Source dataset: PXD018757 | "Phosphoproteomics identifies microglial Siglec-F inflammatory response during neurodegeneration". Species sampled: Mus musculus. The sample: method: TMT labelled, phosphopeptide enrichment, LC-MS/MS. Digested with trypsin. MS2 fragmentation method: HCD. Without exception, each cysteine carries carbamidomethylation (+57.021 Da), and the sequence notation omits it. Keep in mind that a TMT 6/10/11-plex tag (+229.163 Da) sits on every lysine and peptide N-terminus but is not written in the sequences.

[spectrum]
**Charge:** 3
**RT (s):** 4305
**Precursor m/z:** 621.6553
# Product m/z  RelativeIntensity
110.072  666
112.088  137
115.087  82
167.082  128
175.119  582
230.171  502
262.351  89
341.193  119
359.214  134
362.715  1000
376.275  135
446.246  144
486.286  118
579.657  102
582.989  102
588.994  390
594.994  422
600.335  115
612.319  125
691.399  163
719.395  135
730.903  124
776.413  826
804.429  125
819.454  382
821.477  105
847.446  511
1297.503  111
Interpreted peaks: y(1) = 175.119, b(1) = 359.214, b(5) = 719.395, b(6) = 776.413, b(7) = 847.446, y(7)-H3PO4++ = 362.715, y(8)-H3PO4 = 821.477, a(5) = 691.399, a(7) = 819.454, precursor-H3PO4+++ = 588.994, imm R-NH3 = 112.088, whole tag = 230.171
Possible sequences:
#1 EFGGVGAPPS(+79.97)PGVARR (highly likely)
Molecular formula: C76[13C]4H129N23[15N]O25P
Error: +2.0 ppm
Share of listed intensity explained: 64%
Taxon: Mus musculus
Observed mass: 1861.944 Da